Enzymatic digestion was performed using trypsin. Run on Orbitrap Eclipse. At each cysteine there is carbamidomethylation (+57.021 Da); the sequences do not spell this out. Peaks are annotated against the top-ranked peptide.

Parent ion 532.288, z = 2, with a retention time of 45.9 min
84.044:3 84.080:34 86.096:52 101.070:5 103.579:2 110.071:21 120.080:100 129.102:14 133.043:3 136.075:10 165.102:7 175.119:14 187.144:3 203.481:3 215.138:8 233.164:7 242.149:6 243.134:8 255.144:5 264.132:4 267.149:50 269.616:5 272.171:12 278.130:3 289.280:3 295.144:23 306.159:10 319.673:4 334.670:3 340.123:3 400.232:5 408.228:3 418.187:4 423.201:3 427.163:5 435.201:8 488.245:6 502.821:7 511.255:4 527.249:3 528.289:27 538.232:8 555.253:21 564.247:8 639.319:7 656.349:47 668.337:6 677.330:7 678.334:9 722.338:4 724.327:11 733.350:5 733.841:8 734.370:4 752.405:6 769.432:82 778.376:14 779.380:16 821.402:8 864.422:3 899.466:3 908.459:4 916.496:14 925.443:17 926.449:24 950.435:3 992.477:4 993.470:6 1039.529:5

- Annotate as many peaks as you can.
  175.119 (y1), 272.171 (y2), 400.232 (y3), 528.289 (y4), 656.349 (y5), 769.432 (y6), 916.496 (y7), 295.144 (b2), 408.228 (b3), 255.144 (y2-NH3), 639.319 (y5-NH3), 752.405 (y6-NH3), 899.466 (y7-NH3), 267.149 (a2), 242.149 (int(LQ)), 84.044 (imm. Q-NH3), 86.096 (imm. L/I), 101.070 (imm. Q), 120.080 (imm. F)

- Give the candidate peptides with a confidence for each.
  FFLQQQPR (99%)
Probable co-eluting peptide: KSSDHIFTIEEMR [z=3] - 306.159 (y2), 435.201 (y3), 555.253 (b5), 564.247 (y4), 668.337 (b6), 677.330 (y5), 778.376 (y6), 925.443 (y7)